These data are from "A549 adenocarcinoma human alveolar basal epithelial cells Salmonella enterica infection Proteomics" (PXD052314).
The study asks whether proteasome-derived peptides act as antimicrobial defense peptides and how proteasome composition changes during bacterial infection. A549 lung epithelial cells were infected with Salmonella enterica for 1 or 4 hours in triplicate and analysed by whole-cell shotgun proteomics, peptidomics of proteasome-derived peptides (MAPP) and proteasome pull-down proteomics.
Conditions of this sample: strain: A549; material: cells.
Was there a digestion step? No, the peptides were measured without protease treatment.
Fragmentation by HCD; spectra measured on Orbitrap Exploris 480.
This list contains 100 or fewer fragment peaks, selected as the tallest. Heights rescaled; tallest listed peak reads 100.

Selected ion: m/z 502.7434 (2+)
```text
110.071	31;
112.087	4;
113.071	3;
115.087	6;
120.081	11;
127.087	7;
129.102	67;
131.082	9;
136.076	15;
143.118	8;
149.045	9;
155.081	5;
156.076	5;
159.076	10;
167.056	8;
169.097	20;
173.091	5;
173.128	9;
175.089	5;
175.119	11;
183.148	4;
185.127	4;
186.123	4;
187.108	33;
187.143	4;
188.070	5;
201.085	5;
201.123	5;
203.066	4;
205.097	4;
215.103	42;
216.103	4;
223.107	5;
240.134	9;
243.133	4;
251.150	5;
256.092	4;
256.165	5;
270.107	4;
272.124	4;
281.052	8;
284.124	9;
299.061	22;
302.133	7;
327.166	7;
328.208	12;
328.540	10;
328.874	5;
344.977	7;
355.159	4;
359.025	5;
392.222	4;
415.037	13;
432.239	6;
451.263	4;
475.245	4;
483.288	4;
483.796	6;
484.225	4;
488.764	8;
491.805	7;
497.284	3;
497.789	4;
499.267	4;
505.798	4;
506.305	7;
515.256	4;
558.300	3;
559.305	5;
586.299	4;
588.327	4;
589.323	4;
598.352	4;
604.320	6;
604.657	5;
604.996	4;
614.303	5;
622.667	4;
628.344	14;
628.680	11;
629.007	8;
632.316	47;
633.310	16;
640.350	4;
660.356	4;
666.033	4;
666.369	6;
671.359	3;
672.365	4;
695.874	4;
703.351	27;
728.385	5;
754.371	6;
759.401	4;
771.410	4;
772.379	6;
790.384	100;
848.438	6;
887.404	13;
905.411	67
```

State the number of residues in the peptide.
Residue count: 9.

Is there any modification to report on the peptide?
Modifications to report: none.

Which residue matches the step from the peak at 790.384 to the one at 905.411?
With a residue mass of 115.027, aspartate (D) matches the gap of 115.027.

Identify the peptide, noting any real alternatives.
#1 VDSAEARAW: 0.99

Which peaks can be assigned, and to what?
Imm-R-NH3 (112.087); a2 (187.108); y1 (205.097); b2 (215.103); b2 M+1 (216.103); AEA internal (272.124); b3-H2O (284.124); b3 (302.133); b4-H2O (355.159); y3 (432.239); y5-H2O (614.303); y5 (632.316); y6 (703.351); y7-H2O (772.379); y7 (790.384); y8-H2O (887.404); y8 (905.411)

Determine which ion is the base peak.
The ion y7 gives the peak at m/z 790.384; it corresponds to the last 7 residues (SAEARAW), charge 1+.